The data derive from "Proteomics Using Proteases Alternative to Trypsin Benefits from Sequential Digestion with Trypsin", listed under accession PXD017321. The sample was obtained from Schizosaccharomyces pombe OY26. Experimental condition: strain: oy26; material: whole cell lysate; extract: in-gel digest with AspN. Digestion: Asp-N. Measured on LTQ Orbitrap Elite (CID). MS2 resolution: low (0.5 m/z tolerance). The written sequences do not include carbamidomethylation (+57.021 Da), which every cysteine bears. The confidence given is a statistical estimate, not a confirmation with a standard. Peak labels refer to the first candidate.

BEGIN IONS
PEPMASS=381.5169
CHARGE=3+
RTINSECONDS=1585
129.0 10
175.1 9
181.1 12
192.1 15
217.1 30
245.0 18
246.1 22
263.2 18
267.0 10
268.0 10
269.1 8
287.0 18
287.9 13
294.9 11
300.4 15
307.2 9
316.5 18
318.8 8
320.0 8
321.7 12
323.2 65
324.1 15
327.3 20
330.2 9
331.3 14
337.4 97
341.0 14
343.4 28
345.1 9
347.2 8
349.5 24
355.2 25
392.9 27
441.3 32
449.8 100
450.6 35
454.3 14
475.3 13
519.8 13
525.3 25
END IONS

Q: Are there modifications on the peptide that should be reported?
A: No, none to report.

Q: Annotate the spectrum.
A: y1 175.1, a2 217.1, b2 245.0, y2 246.1, y5 2+ 263.2, y6 2+ 327.3, b6 2+ 345.1, y7 2+ 392.9, y8 2+ 449.8, y4 454.3, y5 525.3

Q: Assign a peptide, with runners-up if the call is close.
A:
  DENMKAAHAR | very high, 99%

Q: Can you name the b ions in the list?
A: b2 and b6.

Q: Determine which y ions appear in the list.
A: y1, y2, y4, y5, y6, y7 and y8.

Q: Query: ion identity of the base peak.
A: mz=449.8; ion=y8 2+; description=the last 8 residues (NMKAAHAR), charge 2+

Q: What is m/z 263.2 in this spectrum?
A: m/z 263.2, ion y5 2+, the last 5 residues (AAHAR), charge 2+.